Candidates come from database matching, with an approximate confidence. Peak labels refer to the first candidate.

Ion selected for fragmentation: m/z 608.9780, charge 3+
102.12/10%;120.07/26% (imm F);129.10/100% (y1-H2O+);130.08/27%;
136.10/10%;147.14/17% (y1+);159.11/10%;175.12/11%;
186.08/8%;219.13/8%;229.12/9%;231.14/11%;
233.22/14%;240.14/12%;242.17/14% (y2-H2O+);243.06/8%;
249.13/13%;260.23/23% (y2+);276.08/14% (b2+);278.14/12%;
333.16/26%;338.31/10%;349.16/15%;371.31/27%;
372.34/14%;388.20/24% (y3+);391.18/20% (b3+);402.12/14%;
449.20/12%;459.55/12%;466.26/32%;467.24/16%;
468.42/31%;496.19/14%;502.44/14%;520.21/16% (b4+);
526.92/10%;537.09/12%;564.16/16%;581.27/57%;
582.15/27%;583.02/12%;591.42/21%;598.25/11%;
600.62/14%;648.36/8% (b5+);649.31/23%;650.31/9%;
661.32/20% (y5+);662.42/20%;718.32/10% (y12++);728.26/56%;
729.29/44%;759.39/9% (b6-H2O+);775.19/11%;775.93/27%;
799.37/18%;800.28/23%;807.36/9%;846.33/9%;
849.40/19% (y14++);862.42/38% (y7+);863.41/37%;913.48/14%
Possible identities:
  KFDEKESVSNC(cam)IQLK | very high
Modified residues: carbamidomethylation on C11; Chemical formula: C78H129N21O27S; Calculated monoisotopic mass: 1823.9087 Da; Precursor neutral mass: 1823.912 Da; Residues whose order the peaks leave open: E6-V8, S9-N10, C11-I12

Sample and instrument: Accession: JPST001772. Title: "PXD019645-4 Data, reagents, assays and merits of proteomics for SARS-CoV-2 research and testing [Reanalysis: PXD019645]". The proteins had been digested by trypsin. The experiment used Orbitrap Fusion Lumos as its mass spectrometer. Fragment tolerance: 0.5 m/z.